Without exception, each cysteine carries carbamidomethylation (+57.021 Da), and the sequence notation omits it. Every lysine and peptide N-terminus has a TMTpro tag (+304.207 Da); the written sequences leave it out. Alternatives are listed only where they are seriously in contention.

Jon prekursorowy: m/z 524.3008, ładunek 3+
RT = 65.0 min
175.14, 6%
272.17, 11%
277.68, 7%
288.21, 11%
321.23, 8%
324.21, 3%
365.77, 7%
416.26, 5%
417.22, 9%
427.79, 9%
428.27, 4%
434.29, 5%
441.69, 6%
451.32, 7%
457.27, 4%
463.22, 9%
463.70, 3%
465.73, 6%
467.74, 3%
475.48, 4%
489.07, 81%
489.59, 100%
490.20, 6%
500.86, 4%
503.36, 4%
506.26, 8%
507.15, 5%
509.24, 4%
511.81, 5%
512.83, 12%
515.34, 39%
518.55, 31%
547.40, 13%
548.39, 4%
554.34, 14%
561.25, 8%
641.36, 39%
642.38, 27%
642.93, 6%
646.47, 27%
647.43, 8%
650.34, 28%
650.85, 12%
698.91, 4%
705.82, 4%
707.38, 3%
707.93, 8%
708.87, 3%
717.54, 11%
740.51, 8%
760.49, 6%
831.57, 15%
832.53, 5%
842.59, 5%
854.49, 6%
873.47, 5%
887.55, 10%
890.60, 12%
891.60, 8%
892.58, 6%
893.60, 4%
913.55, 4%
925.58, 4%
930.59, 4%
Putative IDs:
1. ELVANVSHELR 99%
Formula: C62[13C]7H116N18[15N]2O21; Monoisotopic mass: 1569.8799 Da; Precursor mass error: +0.4 ppm; Bond coverage: 10 of 10; Residues whose order the peaks leave open: none
Marked peaks: 175.14 y1 +R | 288.21 y2 +L | 417.22 y3 +E | 554.34 y4 +H | 277.68 y4(2+) | 641.36 y5 +S | 321.23 y5(2+) | 740.51 y6 +V | 854.49 y7 +N | 427.79 y7(2+) | 925.58 y8 +A | 463.22 y8(2+) | 512.83 y9(2+) +V | 434.29 b1 +E | 547.40 b2 +L | 646.47 b3 +V | 717.54 b4 +A | 831.57 b5 +N | 416.26 b5(2+) | 930.59 b6 +V | 698.91 b10(2+) | 913.55 b6-NH3 | 518.55 prec-H2O(3+) | 548.39 b2 13C | 647.43 b3 13C | 832.53 b5 13C

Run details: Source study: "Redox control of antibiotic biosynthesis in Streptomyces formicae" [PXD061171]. Sample organism: Streptomyces formicae. Experimental condition: material: whole-cell biomass; medium: SFM agar; time: 5 days growth. Protein cleavage by trypsin. MS/MS on Orbitrap Eclipse, fragmentation by CID. Low-resolution MS/MS; allow 0.5 m/z on fragment masses.